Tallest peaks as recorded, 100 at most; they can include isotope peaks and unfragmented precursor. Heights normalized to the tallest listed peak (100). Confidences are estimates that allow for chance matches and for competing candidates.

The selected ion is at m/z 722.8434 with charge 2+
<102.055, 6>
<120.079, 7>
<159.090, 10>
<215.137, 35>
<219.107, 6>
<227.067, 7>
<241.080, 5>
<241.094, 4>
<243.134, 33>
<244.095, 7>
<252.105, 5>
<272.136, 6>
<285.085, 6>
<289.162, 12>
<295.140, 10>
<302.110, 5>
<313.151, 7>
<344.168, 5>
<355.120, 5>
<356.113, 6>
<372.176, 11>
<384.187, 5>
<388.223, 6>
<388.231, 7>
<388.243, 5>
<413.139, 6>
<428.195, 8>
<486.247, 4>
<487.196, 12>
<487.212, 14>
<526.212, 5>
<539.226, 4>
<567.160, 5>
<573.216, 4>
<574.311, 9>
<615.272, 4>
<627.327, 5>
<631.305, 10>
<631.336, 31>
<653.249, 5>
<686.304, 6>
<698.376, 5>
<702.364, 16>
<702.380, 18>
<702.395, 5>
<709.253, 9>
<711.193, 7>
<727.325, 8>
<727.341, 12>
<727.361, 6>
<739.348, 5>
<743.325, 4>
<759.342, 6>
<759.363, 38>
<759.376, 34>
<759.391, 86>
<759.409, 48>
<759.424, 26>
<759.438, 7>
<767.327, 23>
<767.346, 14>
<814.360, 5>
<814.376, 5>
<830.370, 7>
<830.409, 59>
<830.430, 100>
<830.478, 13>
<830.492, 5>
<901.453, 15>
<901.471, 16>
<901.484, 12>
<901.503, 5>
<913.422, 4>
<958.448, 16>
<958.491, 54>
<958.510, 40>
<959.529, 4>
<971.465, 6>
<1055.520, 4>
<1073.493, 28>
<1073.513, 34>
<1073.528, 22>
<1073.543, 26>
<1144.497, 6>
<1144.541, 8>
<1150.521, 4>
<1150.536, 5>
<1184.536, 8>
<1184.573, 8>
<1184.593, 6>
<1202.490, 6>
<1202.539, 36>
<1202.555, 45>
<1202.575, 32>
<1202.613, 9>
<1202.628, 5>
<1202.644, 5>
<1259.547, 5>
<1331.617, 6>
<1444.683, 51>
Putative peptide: LEEDGAAGAGWVRGG (prob. 99%)
Mods: none | Molecular formula: C61H93N19O22 | Theoretical neutral mass: 1443.6743 Da | Error: -1.4 ppm | Bonds covered: 12 of 14 | Protein: Metal transporter CNNM3 (CNNM3, Q8NE01) | Species: Homo sapiens | Order not fixed by the main ion series: R13-G15
What each peak is: 289.162 [y3 +RGG]; 388.231 [y4 +V]; 574.311 [y5 +W]; 631.336 [y6 +G]; 702.364 [y7 +A]; 759.391 [y8 +G]; 830.430 [y9 +A]; 901.471 [y10 +A]; 958.491 [y11 +G]; 1073.513 [y12 +D]; 1202.555 [y13 +E]; 1331.617 [y14 +E]; 243.134 [b2 +LE]; 372.176 [b3 +E]; 487.196 [b4 +D]; 615.272 [b6 +GA]; 686.304 [b7 +A]; 743.325 [b8 +G]; 814.360 [b9 +A]; 272.136 [y3-NH3]; 1055.520 [y12-H2O]; 1184.536 [y13-H2O]; 526.212 [b5-H2O]; 215.137 [a2]; 1444.683 [p]; 244.095 [internal-DGA]; 102.055 [imm(E)]; 159.090 [imm(W)]

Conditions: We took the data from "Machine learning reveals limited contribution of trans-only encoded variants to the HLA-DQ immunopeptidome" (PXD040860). This one is from Homo sapiens. The samples were not digested with a protease. For these measurements the instrument was TripleTOF 5600.